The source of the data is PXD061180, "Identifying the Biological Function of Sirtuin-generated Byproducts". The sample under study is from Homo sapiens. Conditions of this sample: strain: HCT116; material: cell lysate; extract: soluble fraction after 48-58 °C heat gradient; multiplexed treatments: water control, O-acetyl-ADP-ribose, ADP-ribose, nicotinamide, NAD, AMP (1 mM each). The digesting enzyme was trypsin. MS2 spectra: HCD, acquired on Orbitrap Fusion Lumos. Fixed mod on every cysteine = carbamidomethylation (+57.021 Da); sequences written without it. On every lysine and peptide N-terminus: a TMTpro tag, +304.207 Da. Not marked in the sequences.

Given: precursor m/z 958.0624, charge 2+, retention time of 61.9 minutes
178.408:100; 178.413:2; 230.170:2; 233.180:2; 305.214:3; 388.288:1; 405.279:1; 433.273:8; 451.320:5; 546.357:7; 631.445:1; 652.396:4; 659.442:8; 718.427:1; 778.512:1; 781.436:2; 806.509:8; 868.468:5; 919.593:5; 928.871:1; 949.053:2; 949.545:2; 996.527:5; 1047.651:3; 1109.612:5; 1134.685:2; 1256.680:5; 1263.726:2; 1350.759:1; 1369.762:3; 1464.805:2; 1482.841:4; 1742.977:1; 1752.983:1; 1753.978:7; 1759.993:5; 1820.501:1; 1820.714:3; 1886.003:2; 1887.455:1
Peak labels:
  451.320 y1
  652.396 y3
  781.436 y4
  868.468 y5
  996.527 y6
  1109.612 y7
  1256.680 y8
  1369.762 y9
  1482.841 y10
  433.273 b1
  546.357 b2
  659.442 b3
  806.509 b4
  919.593 b5
  1047.651 b6
  1134.685 b7
  1263.726 b8
  1350.759 b9
  1464.805 b10
  405.279 a1
  631.445 a3
  778.512 a4
  949.053 parent-H2O(2+)
  949.545 parent-NH3(2+)
  305.214 whole tag
First choice: QLLFLQSESNK
Conf.: 99%
Alternatives: none
PTMs: only the fixed ones
Formula: C74[13C]14H145N17[15N]4O25
Theoretical neutral mass: 1914.1072 Da
Precursor mass error: +1.6 ppm
Share of listed intensity explained: 42%
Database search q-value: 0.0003
Protein: ATP-dependent Clp protease proteolytic subunit, mitochondrial (CLPP, Q16740)
Position in protein: 102-112
Protein's organism: Homo sapiens
Neutral mass: 1914.110 Da
Peptide ends: one end was not made by the enzyme
Residues the ladder does not order: none